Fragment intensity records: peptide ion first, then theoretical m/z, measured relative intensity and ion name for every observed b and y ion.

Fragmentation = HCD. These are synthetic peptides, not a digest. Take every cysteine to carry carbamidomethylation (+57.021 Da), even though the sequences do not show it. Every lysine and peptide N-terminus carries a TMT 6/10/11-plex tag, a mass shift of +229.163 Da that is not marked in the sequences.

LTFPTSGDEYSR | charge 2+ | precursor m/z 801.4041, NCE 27
m/z: 175.119 Int.: 1899 = y1 | m/z: 343.254 Int.: 7201 = b1 |
m/z: 425.214 Int.: 2500 = y3 | m/z: 444.302 Int.: 4799 = b2 |
m/z: 506.223 Int.: 500 = y9^2+ | m/z: 554.257 Int.: 9999 = y4 |
m/z: 591.370 Int.: 6699 = b3 | m/z: 688.423 Int.: 500 = b4 |
m/z: 789.471 Int.: 800 = b5 | m/z: 813.337 Int.: 600 = y7 |
m/z: 876.503 Int.: 600 = b6 | m/z: 933.524 Int.: 500 = b7 |
m/z: 1011.438 Int.: 6098 = y9 | m/z: 1048.551 Int.: 4399 = b8 |
m/z: 1158.506 Int.: 1999 = y10 | m/z: 1177.594 Int.: 1300 = b9 |
m/z: 1259.554 Int.: 2900 = y11 | m/z: 1340.657 Int.: 300 = b10 |
m/z: 1427.689 Int.: 400 = b11

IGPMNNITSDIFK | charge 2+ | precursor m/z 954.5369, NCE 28
m/z: 343.254 Int.: 9999 = b1 | m/z: 376.276 Int.: 5917 = y1 |
m/z: 400.276 Int.: 3366 = b2 | m/z: 523.344 Int.: 3877 = y2 |
m/z: 628.369 Int.: 1020 = b4 | m/z: 636.428 Int.: 9491 = y3 |
m/z: 742.412 Int.: 1224 = b5 | m/z: 751.455 Int.: 1020 = y4 |
m/z: 754.903 Int.: 714 = y11^2+ | m/z: 783.413 Int.: 3164 = y12^2+ |
m/z: 838.487 Int.: 1327 = y5 | m/z: 856.455 Int.: 1632 = b6 |
m/z: 939.535 Int.: 4592 = y6 | m/z: 969.539 Int.: 1938 = b7 |
m/z: 1052.619 Int.: 612 = y7 | m/z: 1070.587 Int.: 408 = b8 |
m/z: 1157.619 Int.: 408 = b9 | m/z: 1166.662 Int.: 918 = y8 |
m/z: 1272.646 Int.: 3979 = b10 | m/z: 1385.730 Int.: 714 = b11 |
m/z: 1508.798 Int.: 612 = y11 | m/z: 1532.798 Int.: 918 = b12 |
m/z: 1565.819 Int.: 2142 = y12

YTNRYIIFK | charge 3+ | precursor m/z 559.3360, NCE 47
m/z: 376.276 Int.: 9701 = y1 | m/z: 382.716 Int.: 4499 = b4^2+ |
m/z: 393.234 Int.: 6498 = b1 | m/z: 464.248 Int.: 1300 = b5^2+ |
m/z: 494.281 Int.: 4299 = b2 | m/z: 520.790 Int.: 1100 = b6^2+ |
m/z: 523.344 Int.: 9999 = y2 | m/z: 577.332 Int.: 900 = b7^2+ |
m/z: 608.324 Int.: 3401 = b3 | m/z: 636.428 Int.: 5898 = y3 |
m/z: 642.387 Int.: 700 = y8^2+ | m/z: 749.512 Int.: 1500 = y4 |
m/z: 912.576 Int.: 700 = y5 | m/z: 1040.573 Int.: 600 = b6

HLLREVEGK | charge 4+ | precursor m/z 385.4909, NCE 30
m/z: 184.118 Int.: 2099 = b1^2+ | m/z: 188.642 Int.: 500 = y1^2+ |
m/z: 217.152 Int.: 900 = y2^2+ | m/z: 240.660 Int.: 200 = b2^2+ |
m/z: 250.504 Int.: 400 = b4^3+ | m/z: 293.518 Int.: 3798 = b5^3+ |
m/z: 297.202 Int.: 800 = b3^2+ | m/z: 326.541 Int.: 700 = b6^3+ |
m/z: 367.229 Int.: 6298 = b1 | m/z: 369.556 Int.: 800 = b7^3+ |
m/z: 375.253 Int.: 1300 = b4^2+ | m/z: 376.276 Int.: 4299 = y1 |
m/z: 388.563 Int.: 200 = b8^3+ | m/z: 433.297 Int.: 9999 = y2 |
m/z: 439.774 Int.: 6498 = b5^2+ | m/z: 473.780 Int.: 1600 = y6^2+ |
m/z: 480.313 Int.: 1100 = b2 | m/z: 489.308 Int.: 3999 = b6^2+ |
m/z: 530.322 Int.: 5000 = y7^2+ | m/z: 553.830 Int.: 1200 = b7^2+ |
m/z: 562.340 Int.: 1600 = y3 | m/z: 582.340 Int.: 300 = b8^2+ |
m/z: 586.864 Int.: 1899 = y8^2+ | m/z: 593.397 Int.: 300 = b3 |
m/z: 661.408 Int.: 200 = y4 | m/z: 790.451 Int.: 200 = y5

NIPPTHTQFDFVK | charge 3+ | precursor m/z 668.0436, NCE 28
m/z: 344.213 Int.: 1300 = b1 | m/z: 376.276 Int.: 9501 = y1 |
m/z: 445.258 Int.: 6498 = b6^2+ | m/z: 457.297 Int.: 6201 = b2 |
m/z: 475.344 Int.: 5898 = y2 | m/z: 495.782 Int.: 9101 = b7^2+ |
m/z: 554.350 Int.: 500 = b3 | m/z: 559.811 Int.: 9999 = b8^2+ |
m/z: 622.413 Int.: 7900 = y3 | m/z: 625.840 Int.: 2300 = y8^2+ |
m/z: 633.346 Int.: 7900 = b9^2+ | m/z: 690.859 Int.: 9198 = b10^2+ |
m/z: 737.440 Int.: 8798 = y4 | m/z: 752.450 Int.: 4599 = b5 |
m/z: 764.393 Int.: 3200 = b11^2+ | m/z: 773.417 Int.: 3300 = y11^2+ |
m/z: 813.927 Int.: 2900 = b12^2+ | m/z: 884.508 Int.: 8197 = y5 |
m/z: 889.509 Int.: 1999 = b6 | m/z: 1012.567 Int.: 4699 = y6 |
m/z: 1113.614 Int.: 3798 = y7

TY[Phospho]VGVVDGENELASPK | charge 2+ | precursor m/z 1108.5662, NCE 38
m/z: 331.218 Int.: 1700 = b1 | m/z: 376.276 Int.: 2400 = y1 |
m/z: 473.328 Int.: 9999 = y2 | m/z: 560.361 Int.: 3701 = y3 |
m/z: 574.248 Int.: 1600 = b2 | m/z: 631.398 Int.: 1999 = y4 |
m/z: 673.316 Int.: 1400 = b3 | m/z: 730.337 Int.: 1700 = b4 |
m/z: 744.482 Int.: 900 = y5 | m/z: 829.406 Int.: 2400 = b5 |
m/z: 873.524 Int.: 300 = y6 | m/z: 928.474 Int.: 1500 = b6 |
m/z: 987.567 Int.: 500 = y7 | m/z: 1043.501 Int.: 2500 = b7 |
m/z: 1100.523 Int.: 400 = b8 | m/z: 1116.610 Int.: 200 = y8 |
m/z: 1173.631 Int.: 1300 = y9 | m/z: 1229.565 Int.: 400 = b9 |
m/z: 1288.658 Int.: 400 = y10 | m/z: 1343.608 Int.: 300 = b10 |
m/z: 1387.727 Int.: 500 = y11 | m/z: 1472.651 Int.: 500 = b11 |
m/z: 1543.817 Int.: 300 = y13 | m/z: 1585.735 Int.: 300 = b12 |
m/z: 1642.885 Int.: 100 = y14 | m/z: 1656.772 Int.: 200 = b13

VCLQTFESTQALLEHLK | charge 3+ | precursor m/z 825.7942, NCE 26
m/z: 313.713 Int.: 5248 = y3^2+ | m/z: 329.239 Int.: 1476 = b1 |
m/z: 376.276 Int.: 8686 = y1 | m/z: 378.234 Int.: 1967 = y4^2+ |
m/z: 434.776 Int.: 2952 = y5^2+ | m/z: 489.269 Int.: 492 = b2 |
m/z: 489.360 Int.: 7049 = y2 | m/z: 491.318 Int.: 2624 = y6^2+ |
m/z: 526.837 Int.: 1803 = y7^2+ | m/z: 590.866 Int.: 820 = y8^2+ |
m/z: 602.353 Int.: 820 = b3 | m/z: 626.419 Int.: 9999 = y3 |
m/z: 641.390 Int.: 820 = y9^2+ | m/z: 684.906 Int.: 1312 = y10^2+ |
m/z: 730.412 Int.: 2131 = b4 | m/z: 755.461 Int.: 9014 = y4 |
m/z: 822.962 Int.: 492 = y12^2+ | m/z: 831.460 Int.: 2131 = b5 |
m/z: 868.545 Int.: 6721 = y5 | m/z: 873.485 Int.: 820 = y13^2+ |
m/z: 937.515 Int.: 656 = y14^2+ | m/z: 978.528 Int.: 1639 = b6 |
m/z: 981.629 Int.: 2624 = y6 | m/z: 994.011 Int.: 5084 = b15^2+ |
m/z: 1050.553 Int.: 5248 = b16^2+ | m/z: 1052.667 Int.: 2460 = y7 |
m/z: 1074.072 Int.: 1312 = y16^2+ | m/z: 1107.571 Int.: 3114 = b7 |
m/z: 1180.725 Int.: 820 = y8 | m/z: 1194.603 Int.: 1148 = b8 |
m/z: 1281.773 Int.: 328 = y9 | m/z: 1295.650 Int.: 984 = b9 |
m/z: 1368.805 Int.: 328 = y10 | m/z: 1423.709 Int.: 656 = b10 |
m/z: 1494.746 Int.: 984 = b11 | m/z: 1497.847 Int.: 164 = y11 |
m/z: 1607.830 Int.: 656 = b12 | m/z: 1720.914 Int.: 328 = b13 |
m/z: 1849.957 Int.: 656 = b14

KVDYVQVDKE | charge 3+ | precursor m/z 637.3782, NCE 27
m/z: 294.218 Int.: 300 = b1^2+ | m/z: 343.752 Int.: 400 = b2^2+ |
m/z: 401.265 Int.: 9999 = b3^2+ | m/z: 482.797 Int.: 1700 = b4^2+ |
m/z: 505.318 Int.: 2300 = y2 | m/z: 532.331 Int.: 3000 = b5^2+ |
m/z: 596.361 Int.: 3999 = b6^2+ | m/z: 620.345 Int.: 1800 = y3 |
m/z: 645.895 Int.: 1400 = b7^2+ | m/z: 703.408 Int.: 1899 = b8^2+ |
m/z: 719.414 Int.: 1300 = y4 | m/z: 801.523 Int.: 200 = b3 |
m/z: 847.472 Int.: 1000 = y5 | m/z: 946.541 Int.: 300 = y6 |
m/z: 964.587 Int.: 200 = b4 | m/z: 1063.655 Int.: 200 = b5 |
m/z: 1109.604 Int.: 1100 = y7

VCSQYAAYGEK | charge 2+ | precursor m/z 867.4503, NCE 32
m/z: 329.239 Int.: 7900 = b1 | m/z: 376.276 Int.: 9999 = y1 |
m/z: 489.269 Int.: 3899 = b2 | m/z: 505.318 Int.: 1899 = y2 |
m/z: 562.340 Int.: 7099 = y3 | m/z: 576.301 Int.: 2199 = b3 |
m/z: 704.360 Int.: 6699 = b4 | m/z: 725.403 Int.: 7699 = y4 |
m/z: 796.440 Int.: 5800 = y5 | m/z: 938.460 Int.: 7299 = b6 |
m/z: 1009.497 Int.: 7499 = b7 | m/z: 1030.541 Int.: 5000 = y7 |
m/z: 1158.599 Int.: 1400 = y8 | m/z: 1172.561 Int.: 4399 = b8 |
m/z: 1229.582 Int.: 1899 = b9 | m/z: 1245.631 Int.: 2600 = y9 |
m/z: 1358.625 Int.: 2900 = b10 | m/z: 1405.662 Int.: 6498 = y10

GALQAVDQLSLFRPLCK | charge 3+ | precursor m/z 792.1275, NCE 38
m/z: 120.081 Int.: 909 = Imm-F | m/z: 287.192 Int.: 909 = b1 |
m/z: 358.229 Int.: 2727 = b2 | m/z: 376.276 Int.: 4545 = y1 |
m/z: 471.313 Int.: 1817 = b3 | m/z: 536.306 Int.: 1817 = y2 |
m/z: 599.371 Int.: 3635 = b4 | m/z: 670.409 Int.: 3635 = b5 |
m/z: 745.939 Int.: 7270 = y10^2+ | m/z: 746.443 Int.: 9999 = y4 |
m/z: 769.477 Int.: 1817 = b6 | m/z: 803.453 Int.: 909 = y11^2+ |
m/z: 814.970 Int.: 1817 = b13^2+ | m/z: 863.496 Int.: 909 = b14^2+ |
m/z: 884.504 Int.: 4545 = b7 | m/z: 888.506 Int.: 1817 = y13^2+ |
m/z: 952.535 Int.: 909 = y14^2+ | m/z: 1009.077 Int.: 2727 = y15^2+ |
m/z: 1012.562 Int.: 1817 = b8 | m/z: 1125.646 Int.: 909 = b9